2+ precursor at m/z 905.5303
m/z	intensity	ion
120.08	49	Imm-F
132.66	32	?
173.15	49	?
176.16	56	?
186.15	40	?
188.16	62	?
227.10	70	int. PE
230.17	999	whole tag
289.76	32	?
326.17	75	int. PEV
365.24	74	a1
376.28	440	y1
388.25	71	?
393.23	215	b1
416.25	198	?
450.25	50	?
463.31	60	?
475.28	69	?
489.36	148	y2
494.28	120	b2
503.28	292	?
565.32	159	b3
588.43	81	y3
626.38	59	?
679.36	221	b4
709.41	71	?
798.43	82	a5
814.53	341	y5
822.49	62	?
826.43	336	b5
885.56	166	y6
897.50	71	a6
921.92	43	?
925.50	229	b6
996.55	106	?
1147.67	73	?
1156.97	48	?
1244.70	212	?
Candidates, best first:
  [TMT6plex]-YTANFVAPEVLK[TMT6plex] (confident)
Theoretical neutral mass: 1809.0442 Da; Precursor mass error: +1.0 ppm; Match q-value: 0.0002; Neutral mass: 1809.046 Da; Termini: one end was not made by the enzyme

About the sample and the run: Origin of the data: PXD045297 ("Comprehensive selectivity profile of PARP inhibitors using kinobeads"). The material is from Homo sapiens. Sample details: material: lysate mix of HEK293, K-562, HepG2 cells and placenta; method: kinobeads pull-down, TMT labelled. Digestion enzyme: trypsin.